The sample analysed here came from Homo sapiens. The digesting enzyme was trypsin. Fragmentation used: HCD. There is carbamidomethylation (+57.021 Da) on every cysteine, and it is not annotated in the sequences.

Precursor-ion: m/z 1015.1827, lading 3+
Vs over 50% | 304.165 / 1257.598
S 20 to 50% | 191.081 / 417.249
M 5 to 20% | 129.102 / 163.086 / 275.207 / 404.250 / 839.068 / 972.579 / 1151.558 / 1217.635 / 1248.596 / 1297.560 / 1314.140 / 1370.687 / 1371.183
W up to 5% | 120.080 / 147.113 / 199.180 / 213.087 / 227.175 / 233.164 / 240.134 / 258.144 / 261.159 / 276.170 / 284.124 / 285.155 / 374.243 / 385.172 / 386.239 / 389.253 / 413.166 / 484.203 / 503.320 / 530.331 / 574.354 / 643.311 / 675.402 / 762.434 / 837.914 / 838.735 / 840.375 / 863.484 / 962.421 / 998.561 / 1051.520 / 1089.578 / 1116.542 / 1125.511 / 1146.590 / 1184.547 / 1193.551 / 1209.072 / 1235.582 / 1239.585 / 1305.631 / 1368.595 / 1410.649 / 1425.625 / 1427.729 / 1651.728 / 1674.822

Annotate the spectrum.
y(1) 147.113 | y(2) 275.207 | y(3) 404.250 | y(4) 503.320 | y(5) 574.354 | y(6) 675.402 | y(7) 762.434 | y(8) 863.484 | y(10) 1089.578 | y(11) 1146.590 | y(12) 1217.635 | y(16) 1674.822 | y(16)++ 837.914 | y(20)++ 1051.520 | y(22)++ 1151.558 | y(23)++ 1209.072 | y(24)++ 1257.598 | y(25)++ 1314.140 | y(26)++ 1370.687 | b(1) 191.081 | b(2) 304.165 | b(3) 417.249 | b(4) 530.331 | b(23)++ 1235.582 | y(1)-H2O 129.102 | y(3)-H2O 386.239 | y(24)-H2O++ 1248.596 | y(25)-NH3++ 1305.631 | a(1) 163.086 | a(2) 276.170 | a(3) 389.253 | int(LL-CO) 199.180 | int(PD) 213.087 | int(LL) 227.175 | int(EK-H2O) 240.134 | int(EK) 258.144 | int(PDA) 284.124 | int(GPET) 385.172 | int(PDAE) 413.166 | int(PDAEA) 484.203 | imm F 120.080 | y(26)++ isotope 1371.183

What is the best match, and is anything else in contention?
(carb)-FLLLPDAEAQLDREGDAGPETSTAVEKK (near certain)